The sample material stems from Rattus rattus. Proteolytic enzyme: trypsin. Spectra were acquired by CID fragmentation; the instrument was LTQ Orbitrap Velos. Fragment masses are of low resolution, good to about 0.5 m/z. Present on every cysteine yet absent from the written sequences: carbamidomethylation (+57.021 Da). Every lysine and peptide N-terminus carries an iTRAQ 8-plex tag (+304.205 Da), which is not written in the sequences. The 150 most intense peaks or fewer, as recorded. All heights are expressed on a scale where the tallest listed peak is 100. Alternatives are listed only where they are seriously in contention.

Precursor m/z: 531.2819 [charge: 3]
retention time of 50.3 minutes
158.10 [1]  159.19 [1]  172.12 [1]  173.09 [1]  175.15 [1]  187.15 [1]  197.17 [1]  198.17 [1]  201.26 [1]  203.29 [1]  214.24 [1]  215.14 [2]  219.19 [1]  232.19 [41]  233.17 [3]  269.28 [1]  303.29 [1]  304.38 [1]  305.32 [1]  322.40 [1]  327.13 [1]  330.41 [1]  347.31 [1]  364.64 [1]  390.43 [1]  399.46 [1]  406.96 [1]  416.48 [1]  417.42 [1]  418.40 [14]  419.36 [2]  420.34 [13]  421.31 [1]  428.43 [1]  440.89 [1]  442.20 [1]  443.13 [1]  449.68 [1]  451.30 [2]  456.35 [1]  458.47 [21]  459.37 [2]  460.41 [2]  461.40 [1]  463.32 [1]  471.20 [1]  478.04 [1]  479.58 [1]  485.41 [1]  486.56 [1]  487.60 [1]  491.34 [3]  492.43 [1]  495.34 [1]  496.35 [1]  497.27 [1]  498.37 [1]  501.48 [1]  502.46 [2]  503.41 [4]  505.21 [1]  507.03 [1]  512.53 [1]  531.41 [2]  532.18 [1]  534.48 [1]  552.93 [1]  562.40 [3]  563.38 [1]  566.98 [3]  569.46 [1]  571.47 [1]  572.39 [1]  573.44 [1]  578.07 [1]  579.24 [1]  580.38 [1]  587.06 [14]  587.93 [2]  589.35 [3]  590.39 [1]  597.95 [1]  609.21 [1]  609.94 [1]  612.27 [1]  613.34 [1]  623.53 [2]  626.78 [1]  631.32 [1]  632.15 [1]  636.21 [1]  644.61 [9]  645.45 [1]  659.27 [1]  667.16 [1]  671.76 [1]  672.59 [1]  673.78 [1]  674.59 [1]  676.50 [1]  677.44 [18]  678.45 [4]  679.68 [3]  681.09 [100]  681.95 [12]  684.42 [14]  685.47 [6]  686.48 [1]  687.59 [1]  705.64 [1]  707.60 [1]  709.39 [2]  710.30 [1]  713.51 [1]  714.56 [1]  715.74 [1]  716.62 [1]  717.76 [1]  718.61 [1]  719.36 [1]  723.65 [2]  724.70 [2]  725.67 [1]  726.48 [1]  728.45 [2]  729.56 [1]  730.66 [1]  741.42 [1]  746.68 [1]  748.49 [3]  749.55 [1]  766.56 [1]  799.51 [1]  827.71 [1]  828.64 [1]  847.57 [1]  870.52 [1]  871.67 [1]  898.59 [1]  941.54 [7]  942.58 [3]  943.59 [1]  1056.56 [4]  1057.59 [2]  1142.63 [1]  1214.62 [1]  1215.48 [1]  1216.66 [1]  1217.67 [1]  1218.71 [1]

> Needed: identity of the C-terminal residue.
Arginine, written R.

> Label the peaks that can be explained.
681.09 b10²⁺ | 232.19 y2 | 458.47 y8²⁺ | 677.44 b4 | 587.06 y11²⁺ | 420.34 b1 | 678.45 b4+i | 491.34 b2 | 566.98 b8²⁺ | 562.40 b3 | 748.49 b5 | 589.35 y5 | 215.14 y2-NH3 | 623.53 b9²⁺ | 460.41 y4 | 728.45 y6-NH3 | 421.31 b1+i | 590.39 y5+i | 749.55 b5+i | 563.38 b3+i | 492.43 b2+i | 729.56 y6-NH3+i | 461.40 y4+i

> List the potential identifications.
DAADAVRELDGR, 99%

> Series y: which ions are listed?
y2, y4, y5, y8 and y11.

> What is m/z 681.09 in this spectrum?
Peak at m/z 681.09, assigned b10²⁺: the first 10 residues (DAADAVRELD), charge 2+.

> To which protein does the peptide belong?
Serine/arginine-rich splicing factor 3 (Srsf3, Q0ZFS8, Rattus norvegicus), residues 58 to 69 (shared; other genes: 1).